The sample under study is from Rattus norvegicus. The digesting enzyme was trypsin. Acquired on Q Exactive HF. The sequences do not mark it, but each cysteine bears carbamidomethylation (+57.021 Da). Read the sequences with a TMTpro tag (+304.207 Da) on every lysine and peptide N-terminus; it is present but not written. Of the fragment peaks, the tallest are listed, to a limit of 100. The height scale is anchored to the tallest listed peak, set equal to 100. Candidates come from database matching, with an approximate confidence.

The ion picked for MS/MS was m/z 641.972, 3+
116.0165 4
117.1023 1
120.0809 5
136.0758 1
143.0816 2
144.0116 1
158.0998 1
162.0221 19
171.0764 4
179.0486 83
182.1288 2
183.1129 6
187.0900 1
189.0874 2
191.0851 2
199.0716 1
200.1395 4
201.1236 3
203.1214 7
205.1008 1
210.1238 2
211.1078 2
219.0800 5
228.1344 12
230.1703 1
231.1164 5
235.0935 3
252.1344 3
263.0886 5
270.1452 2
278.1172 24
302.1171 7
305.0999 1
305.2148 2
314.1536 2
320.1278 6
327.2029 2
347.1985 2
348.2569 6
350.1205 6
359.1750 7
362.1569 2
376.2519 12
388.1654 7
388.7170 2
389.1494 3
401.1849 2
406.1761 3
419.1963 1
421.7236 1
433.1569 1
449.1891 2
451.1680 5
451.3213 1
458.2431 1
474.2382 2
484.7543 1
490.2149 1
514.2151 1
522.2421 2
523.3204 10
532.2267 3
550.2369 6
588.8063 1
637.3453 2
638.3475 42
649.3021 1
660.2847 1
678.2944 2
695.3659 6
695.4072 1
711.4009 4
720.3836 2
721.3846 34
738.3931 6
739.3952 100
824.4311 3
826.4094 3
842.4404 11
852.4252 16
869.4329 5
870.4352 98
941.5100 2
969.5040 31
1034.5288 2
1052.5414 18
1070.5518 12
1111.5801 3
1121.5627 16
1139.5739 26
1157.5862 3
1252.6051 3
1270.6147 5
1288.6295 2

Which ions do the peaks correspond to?
179.05 [y1], 278.12 [y2], 406.18 [y3], 376.25 [b1], 523.32 [b2], 638.35 [b3], 739.40 [b4], 870.44 [b5], 969.50 [b6], 1070.55 [b7], 1157.59 [b8], 1288.63 [b9], 388.17 [y3-H2O], 389.15 [y3-NH3], 721.38 [b4-H2O], 852.43 [b5-H2O], 1052.54 [b7-H2O], 1139.57 [b8-H2O], 1270.61 [b9-H2O], 348.26 [a1], 711.40 [a4], 842.44 [a5], 941.51 [a6], 171.08 [TS-H2O internal], 183.11 [VT-H2O internal], 189.09 [TS internal], 191.09 [SM-CO internal], 200.14 [VQ-CO internal], 201.12 [VT internal], 203.12 [MV-CO internal], 219.08 [SM internal], 228.13 [VQ internal], 231.12 [MV internal], 235.09 [MM-CO internal], 263.09 [MM internal], 302.12 [TSM-H2O internal], 320.13 [TSM internal], 327.20 [VQV internal], 350.12 [SMM internal], 359.18 [MVQ internal], 362.16 [MMV internal], 419.20 [MVTS internal], 449.19 [SMMV internal], 451.17 [TSMM internal], 458.24 [MVQV internal], 490.21 [MMVQ internal], 120.08 [imm F], 305.21 [whole tag]

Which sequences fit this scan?
AFDTMVTSMMVQVC
Assignment confidence: 99%

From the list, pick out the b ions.
b1, b2, b3, b4, b5, b6, b7, b8 and b9.

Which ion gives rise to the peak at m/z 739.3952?
m/z 739.3952 = b4; the first 4 residues (AFDT), charge 1+.

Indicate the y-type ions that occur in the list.
y1, y2 and y3.

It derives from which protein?
Trafficking protein particle complex subunit 2-like protein (Trappc2l, B2RYU6), residues 126 to 139 (other genes whose proteins hold it: 1).